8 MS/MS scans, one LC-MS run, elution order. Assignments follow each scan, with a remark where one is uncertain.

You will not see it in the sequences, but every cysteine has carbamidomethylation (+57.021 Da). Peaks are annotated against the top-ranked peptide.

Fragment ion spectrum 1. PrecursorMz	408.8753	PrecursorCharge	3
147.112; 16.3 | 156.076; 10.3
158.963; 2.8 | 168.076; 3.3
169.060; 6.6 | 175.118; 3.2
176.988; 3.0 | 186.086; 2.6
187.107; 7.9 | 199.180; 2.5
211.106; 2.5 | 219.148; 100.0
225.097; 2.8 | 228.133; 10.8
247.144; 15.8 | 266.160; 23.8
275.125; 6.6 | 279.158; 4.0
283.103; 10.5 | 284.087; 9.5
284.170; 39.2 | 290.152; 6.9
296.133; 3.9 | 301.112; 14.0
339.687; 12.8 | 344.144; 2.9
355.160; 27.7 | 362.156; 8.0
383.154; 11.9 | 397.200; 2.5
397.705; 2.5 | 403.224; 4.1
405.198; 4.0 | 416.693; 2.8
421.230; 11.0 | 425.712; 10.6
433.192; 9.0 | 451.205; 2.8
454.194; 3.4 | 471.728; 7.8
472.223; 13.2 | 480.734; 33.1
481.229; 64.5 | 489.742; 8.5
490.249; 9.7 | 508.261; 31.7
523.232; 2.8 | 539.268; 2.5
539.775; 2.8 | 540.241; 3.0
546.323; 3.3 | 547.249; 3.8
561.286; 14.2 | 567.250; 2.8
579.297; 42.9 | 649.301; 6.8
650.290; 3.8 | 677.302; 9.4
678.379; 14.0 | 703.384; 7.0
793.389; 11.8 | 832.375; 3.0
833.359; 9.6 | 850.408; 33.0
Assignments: y1 147.11 | int(QG) 186.09 | a2 219.15 | int(SH) 225.10 | int(VQ) 228.13 | b2 247.14 | y2-H2O 266.16 | int(HH) 275.13 | y2 284.17 | y5²⁺ 290.15 | int(ASH) 296.13 | int(QGD) 301.11 | y6²⁺ 339.69 | int(SHH-H2O) 344.14 | int(SHH) 362.16 | y7²⁺ 397.20 | y7²⁺ isotope 397.71 | y3 421.23 | y8²⁺ 425.71 | int(ASHH) 433.19 | y9-H2O²⁺ 480.73 | y9-NH3²⁺ 481.23 | y9²⁺ 489.74 | y4-H2O 490.25 | y4 508.26 | y10²⁺ 539.27 | b5 547.25 | y5-H2O 561.29 | y5 579.30 | y7 793.39 | y8 850.41
Top candidate: FVQGDVASHHK
Confidence in the match: high
Modified residues: none; Monoisotopic mass: 1223.6047 Da; Share of listed intensity explained: 72%; Backbone bonds with an ion: 10 of 10; Precursor neutral mass: 1223.604 Da; Order not fixed by the main ion series: none

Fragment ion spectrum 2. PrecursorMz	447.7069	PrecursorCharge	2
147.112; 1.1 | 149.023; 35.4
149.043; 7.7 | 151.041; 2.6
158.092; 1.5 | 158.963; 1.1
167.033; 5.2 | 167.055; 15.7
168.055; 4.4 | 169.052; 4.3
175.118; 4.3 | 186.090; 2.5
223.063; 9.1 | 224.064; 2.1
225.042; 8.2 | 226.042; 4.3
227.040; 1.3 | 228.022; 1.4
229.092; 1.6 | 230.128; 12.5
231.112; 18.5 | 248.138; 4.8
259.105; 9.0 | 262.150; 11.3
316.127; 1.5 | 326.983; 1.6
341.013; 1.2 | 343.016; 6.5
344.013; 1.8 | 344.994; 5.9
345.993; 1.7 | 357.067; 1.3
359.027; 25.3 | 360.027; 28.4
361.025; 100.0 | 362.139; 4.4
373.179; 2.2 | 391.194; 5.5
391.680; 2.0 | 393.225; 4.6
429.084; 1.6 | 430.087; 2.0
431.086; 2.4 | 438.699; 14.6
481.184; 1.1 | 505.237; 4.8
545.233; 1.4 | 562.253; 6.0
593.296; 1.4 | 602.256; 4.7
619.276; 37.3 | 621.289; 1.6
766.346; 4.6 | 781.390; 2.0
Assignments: y1-NH3 158.09 | y1 175.12 | int(GGN) 229.09 | a2 248.14 | b2-NH3 259.11 | y2 262.15 | b3-NH3 316.13 | y3-H2O 373.18 | y3 391.19 | prec-H2O²⁺ 438.70 | y4 505.24 | y5-NH3 545.23 | y5 562.25 | y6-NH3 602.26 | y6 619.28 | y7 766.35
Top candidate: QFGGNESR
Confidence in the match: high
Modified residues: none; Monoisotopic mass: 893.3991 Da; Share of listed intensity explained: 26%; Backbone bonds with an ion: 7 of 7; Precursor neutral mass: 893.399 Da; Order not fixed by the main ion series: none

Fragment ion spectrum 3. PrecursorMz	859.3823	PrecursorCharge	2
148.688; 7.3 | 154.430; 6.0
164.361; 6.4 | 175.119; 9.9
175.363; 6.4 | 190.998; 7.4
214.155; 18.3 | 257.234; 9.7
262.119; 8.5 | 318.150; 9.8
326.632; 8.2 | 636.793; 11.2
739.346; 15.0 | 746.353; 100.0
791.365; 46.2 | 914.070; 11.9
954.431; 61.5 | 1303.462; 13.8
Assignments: y1 175.12 | y8 791.37 | y9 954.43
Top candidate: GLGQM[Oxidation]NFYGTNESGAR
Confidence in the match: low
Precursor neutral mass: 1716.750 Da

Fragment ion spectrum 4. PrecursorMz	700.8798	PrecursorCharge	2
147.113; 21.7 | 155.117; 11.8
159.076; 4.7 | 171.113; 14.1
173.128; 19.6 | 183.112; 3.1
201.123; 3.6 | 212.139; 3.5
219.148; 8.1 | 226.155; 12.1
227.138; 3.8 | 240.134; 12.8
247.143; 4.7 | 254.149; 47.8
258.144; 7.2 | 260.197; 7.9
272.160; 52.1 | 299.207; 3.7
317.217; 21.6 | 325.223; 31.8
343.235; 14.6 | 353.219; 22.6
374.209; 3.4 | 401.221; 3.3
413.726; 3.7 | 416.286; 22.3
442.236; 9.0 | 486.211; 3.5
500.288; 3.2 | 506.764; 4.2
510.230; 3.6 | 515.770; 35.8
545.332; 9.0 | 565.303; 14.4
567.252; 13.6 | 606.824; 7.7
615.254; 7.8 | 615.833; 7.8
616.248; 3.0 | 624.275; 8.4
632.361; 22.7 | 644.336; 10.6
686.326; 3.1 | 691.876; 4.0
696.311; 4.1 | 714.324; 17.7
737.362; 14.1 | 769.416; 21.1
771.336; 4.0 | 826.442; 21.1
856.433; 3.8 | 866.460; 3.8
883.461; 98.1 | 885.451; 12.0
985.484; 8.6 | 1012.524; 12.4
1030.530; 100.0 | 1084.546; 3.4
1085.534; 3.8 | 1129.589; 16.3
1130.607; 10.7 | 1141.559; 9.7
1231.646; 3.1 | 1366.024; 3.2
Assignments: y1 147.11 | int(GT) 159.08 | b2 171.11 | int(TV-CO) 173.13 | int(TV-H2O) 183.11 | int(TV) 201.12 | int(VF-CO) 219.15 | int(GTV-H2O) 240.13 | int(VF) 247.14 | b3-H2O 254.15 | int(GTV) 258.14 | y2 260.20 | b3 272.16 | y3-H2O 299.21 | y3 317.22 | b4-H2O 353.22 | y8²⁺ 413.73 | y4 416.29 | y9²⁺ 442.24 | b5-H2O 500.29 | y10-H2O²⁺ 506.76 | y10²⁺ 515.77 | y5 545.33 | y11²⁺ 565.30 | y12-H2O²⁺ 606.82 | y12²⁺ 615.83 | y6 632.36 | y13²⁺ 644.34 | prec-H2O²⁺ 691.88 | y7 769.42 | y8 826.44 | b9 856.43 | y9 883.46 | b10 985.48 | y10-H2O 1012.52 | y10 1030.53 | b11 1084.55 | y11 1129.59 | b12 1141.56
Top candidate: LGTVFGGHSEVGLK
Confidence in the match: high
Modified residues: none; Monoisotopic mass: 1399.7460 Da; Share of listed intensity explained: 78%; Backbone bonds with an ion: 13 of 13; Precursor neutral mass: 1399.745 Da; Order not fixed by the main ion series: none

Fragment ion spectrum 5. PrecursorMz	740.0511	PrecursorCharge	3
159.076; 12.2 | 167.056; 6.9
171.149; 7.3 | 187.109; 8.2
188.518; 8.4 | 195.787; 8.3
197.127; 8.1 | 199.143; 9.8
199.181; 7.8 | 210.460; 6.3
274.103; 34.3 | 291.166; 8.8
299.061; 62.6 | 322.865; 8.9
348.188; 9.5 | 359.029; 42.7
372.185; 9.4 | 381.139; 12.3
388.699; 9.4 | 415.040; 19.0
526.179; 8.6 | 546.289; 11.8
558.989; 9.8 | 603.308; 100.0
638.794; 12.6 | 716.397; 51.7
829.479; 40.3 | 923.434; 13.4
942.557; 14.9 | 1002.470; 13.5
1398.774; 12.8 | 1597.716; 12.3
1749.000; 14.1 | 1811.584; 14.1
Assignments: int(TG) 159.08 | y2-NH3 187.11 | y3 291.17 | y4 348.19 | y6 546.29 | y7 603.31 | b11²⁺ 638.79 | y8 716.40 | y9 829.48 | y10 942.56
Top candidate: TNDVEM[Oxidation]QKSNILLIGPTGSGK
Confidence in the match: fairly high
Modified residues: oxidation on M6; Monoisotopic mass: 2217.1311 Da; Share of listed intensity explained: 43%; Backbone bonds with an ion: 7 of 20; Precursor neutral mass: 2217.131 Da; Order not fixed by the main ion series: T1-I11, P16-T17, S19-K21

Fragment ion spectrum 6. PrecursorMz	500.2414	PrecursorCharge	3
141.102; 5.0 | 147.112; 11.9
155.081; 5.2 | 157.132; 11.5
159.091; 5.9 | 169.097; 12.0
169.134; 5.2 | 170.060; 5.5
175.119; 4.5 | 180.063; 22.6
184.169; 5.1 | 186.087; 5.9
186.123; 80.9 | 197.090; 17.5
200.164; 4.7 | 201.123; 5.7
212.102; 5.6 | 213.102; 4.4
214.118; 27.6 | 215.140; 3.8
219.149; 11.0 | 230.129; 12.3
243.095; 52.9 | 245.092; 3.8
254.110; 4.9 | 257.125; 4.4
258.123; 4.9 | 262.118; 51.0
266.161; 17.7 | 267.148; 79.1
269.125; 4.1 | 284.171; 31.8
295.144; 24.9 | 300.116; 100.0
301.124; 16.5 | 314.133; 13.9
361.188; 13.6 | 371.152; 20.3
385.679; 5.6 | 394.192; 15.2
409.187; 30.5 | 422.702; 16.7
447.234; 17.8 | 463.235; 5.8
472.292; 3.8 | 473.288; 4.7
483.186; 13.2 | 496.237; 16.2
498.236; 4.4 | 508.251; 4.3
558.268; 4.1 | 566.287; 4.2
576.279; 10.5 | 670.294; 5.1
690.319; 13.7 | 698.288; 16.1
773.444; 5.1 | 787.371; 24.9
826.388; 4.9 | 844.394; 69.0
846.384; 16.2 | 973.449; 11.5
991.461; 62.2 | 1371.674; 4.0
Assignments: y1 147.11 | int(GP) 155.08 | int(NV-CO) 186.12 | int(PN) 212.10 | int(NV) 214.12 | int(FN) 262.12 | y2-H2O 266.16 | a2 267.15 | int(GPN) 269.13 | y2 284.17 | b2 295.14 | int(FNV) 361.19 | y6-NH3²⁺ 385.68 | y6²⁺ 394.19 | b3 409.19 | y7²⁺ 422.70 | y3 447.23 | y8²⁺ 496.24 | b4 508.25 | y4-H2O 558.27 | y4 576.28 | y5 690.32 | y6 787.37 | y7-H2O 826.39 | y7 844.39 | y8-H2O 973.45 | y8 991.46
Top candidate: FFNVFGPNEYHK
Confidence in the match: high
Modified residues: none; Monoisotopic mass: 1497.7041 Da; Share of listed intensity explained: 60%; Backbone bonds with an ion: 10 of 11; Precursor neutral mass: 1497.702 Da; Order not fixed by the main ion series: none

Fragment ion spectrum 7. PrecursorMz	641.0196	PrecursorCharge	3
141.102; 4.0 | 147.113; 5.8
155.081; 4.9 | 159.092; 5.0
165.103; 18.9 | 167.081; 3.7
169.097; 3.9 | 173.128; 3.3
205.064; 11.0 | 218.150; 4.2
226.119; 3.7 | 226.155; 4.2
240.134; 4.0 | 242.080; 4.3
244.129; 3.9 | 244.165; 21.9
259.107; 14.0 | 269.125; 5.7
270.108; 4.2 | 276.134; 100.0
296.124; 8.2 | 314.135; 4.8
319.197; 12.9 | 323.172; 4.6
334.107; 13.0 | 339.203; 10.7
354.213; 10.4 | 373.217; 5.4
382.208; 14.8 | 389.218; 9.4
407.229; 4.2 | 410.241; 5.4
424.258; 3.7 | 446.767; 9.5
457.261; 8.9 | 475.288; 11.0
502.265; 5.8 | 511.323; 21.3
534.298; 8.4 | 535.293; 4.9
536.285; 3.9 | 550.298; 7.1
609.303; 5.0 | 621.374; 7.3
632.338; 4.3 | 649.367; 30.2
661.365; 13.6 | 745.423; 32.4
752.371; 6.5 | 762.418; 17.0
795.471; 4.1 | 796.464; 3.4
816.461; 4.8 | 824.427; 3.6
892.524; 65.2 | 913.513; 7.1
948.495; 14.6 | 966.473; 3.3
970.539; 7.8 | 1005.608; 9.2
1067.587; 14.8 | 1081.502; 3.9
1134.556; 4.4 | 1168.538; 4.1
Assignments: y1 147.11 | b3-H2O 226.12 | y2-H2O 226.16 | b3 244.13 | y2 244.17 | int(PSE-H2O) 296.12 | int(PSE) 314.14 | int(PGPA) 323.17 | b4-H2O 339.20 | y6²⁺ 373.22 | y3 407.23 | int(APLQ) 410.24 | y8²⁺ 457.26 | int(PLQY) 502.27 | y10²⁺ 534.30 | y4 535.29 | y6 745.42 | y7 816.46 | y8 913.51 | y9 970.54 | y10 1067.59
Top candidate: VGSILAPSEPGPAPLQYPK
Confidence in the match: high
Modified residues: none; Monoisotopic mass: 1920.0357 Da; Share of listed intensity explained: 26%; Backbone bonds with an ion: 10 of 18; Precursor neutral mass: 1920.037 Da; Order not fixed by the main ion series: V1-S3, I4-E9, P14-L15
Another precursor seems to contribute: FQIPGNIPAVPK (2+, m/z 640.87): b2 276.13 | b3 389.22 | y5 511.32 | y8 795.47 | y9 892.52 | y10 1005.61

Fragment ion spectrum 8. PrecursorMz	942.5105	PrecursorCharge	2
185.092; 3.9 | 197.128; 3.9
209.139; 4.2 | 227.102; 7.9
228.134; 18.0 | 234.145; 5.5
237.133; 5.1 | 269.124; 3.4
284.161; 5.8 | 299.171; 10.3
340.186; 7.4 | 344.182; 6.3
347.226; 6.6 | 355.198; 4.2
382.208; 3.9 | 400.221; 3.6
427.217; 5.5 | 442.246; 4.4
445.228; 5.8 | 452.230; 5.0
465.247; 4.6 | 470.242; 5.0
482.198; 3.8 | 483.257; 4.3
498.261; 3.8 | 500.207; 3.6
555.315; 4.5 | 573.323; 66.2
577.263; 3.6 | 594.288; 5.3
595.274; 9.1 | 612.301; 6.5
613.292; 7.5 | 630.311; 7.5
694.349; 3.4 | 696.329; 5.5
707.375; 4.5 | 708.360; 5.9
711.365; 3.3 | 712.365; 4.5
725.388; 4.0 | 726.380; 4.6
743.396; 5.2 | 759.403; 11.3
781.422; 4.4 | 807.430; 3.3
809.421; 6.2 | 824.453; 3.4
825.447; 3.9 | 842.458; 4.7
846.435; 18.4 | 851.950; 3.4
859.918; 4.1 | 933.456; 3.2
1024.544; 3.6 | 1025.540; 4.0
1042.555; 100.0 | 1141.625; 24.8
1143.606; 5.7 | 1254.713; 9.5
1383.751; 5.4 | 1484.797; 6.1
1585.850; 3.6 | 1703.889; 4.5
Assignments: int(VP) 197.13 | int(PE) 227.10 | b2 228.13 | y2 234.15 | int(PVS) 284.16 | b3 299.17 | int(PEI) 340.19 | int(TEL) 344.18 | y3 347.23 | b4-H2O 382.21 | b4 400.22 | int(PEIS) 427.22 | int(TTEL) 445.23 | int(PVSW) 470.24 | b5-H2O 483.26 | y5-H2O 555.32 | y5 573.32 | b6-H2O 612.30 | b6 630.31 | b7-H2O 725.39 | b7 743.40 | y6 759.40 | b8-H2O 824.45 | b8 842.46 | y7 846.44 | y9-H2O 1024.54 | y9-H2O isotope 1025.54 | y9 1042.56 | y10 1141.63 | y11 1254.71 | y12 1383.75 | y13 1484.80 | y14 1585.85
Top candidate: LNATTELVPVSWPEISK
Confidence in the match: high
Modified residues: none; Monoisotopic mass: 1883.0040 Da; Share of listed intensity explained: 73%; Backbone bonds with an ion: 12 of 16; Precursor neutral mass: 1883.006 Da; Order not fixed by the main ion series: L1-N2, P9-V10, P13-E14, S16-K17

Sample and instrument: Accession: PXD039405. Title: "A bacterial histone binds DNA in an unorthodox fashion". The sample: organism: Bdellovibrio bacteriovorus; material: cells; extract: whole cell extract; method: Q Exactive, HCD, 120 min gradient. Peptides were produced with trypsin as the protease. Spectra were acquired by HCD fragmentation.